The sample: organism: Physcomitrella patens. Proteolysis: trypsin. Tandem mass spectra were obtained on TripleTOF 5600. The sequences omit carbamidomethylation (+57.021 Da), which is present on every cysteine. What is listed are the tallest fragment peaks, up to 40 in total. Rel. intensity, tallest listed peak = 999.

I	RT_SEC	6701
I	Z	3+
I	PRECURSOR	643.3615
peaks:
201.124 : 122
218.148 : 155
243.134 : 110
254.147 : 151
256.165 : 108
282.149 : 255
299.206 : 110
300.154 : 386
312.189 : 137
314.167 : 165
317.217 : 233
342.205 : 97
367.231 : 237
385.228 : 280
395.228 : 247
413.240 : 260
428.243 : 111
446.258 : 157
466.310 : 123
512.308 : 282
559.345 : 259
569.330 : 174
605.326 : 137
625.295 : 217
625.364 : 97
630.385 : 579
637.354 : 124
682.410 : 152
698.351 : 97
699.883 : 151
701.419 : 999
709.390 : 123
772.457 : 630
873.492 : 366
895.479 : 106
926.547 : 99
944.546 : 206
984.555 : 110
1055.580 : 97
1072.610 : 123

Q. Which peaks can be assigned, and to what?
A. y2 +AK at 218.148 | y3 +V at 317.217 | y4 +E at 446.258 | y5 +I at 559.345 | y6 +A at 630.385 | y7 +A at 701.419 | y8 +A at 772.457 | y9 +T at 873.492 | y10 +A at 944.546 | y12 +GA at 1072.610 | b3 +EGL at 300.154 | b4 +L at 413.240 | b5 +V at 512.308 | b6 +G at 569.330 | b7 +I at 682.410 | b11 at 984.555 | b12 +A at 1055.580 | y2-NH3 at 201.124 | y3-H2O at 299.206 | y4-H2O at 428.243 | y7-H2O 2+ at 342.205 | y10-H2O at 926.547 | y16-H2O 2+ at 699.883 | b3-H2O at 282.149 | b4-H2O at 395.228 | b10-H2O at 895.479 | prec-H2O 3+ at 637.354 | internal IE at 243.134 | internal AAI at 256.165

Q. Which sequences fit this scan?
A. EGLLVGISSGAATAAAIEVAK
Conf.: high, 99%
Alternatives: none close

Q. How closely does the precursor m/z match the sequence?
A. From the calculated m/z, 643.3615, an error of 0.0 ppm follows.

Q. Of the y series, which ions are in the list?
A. y2, y3, y4, y5, y6, y7, y8, y9, y10 and y12.

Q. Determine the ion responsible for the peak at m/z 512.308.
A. The m/z 512.308 peak is b5, meaning the first 5 residues (EGLLV), charge 1+.

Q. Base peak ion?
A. The signal at m/z 701.419 is annotated y7: the last 7 residues (AAIEVAK), charge 1+.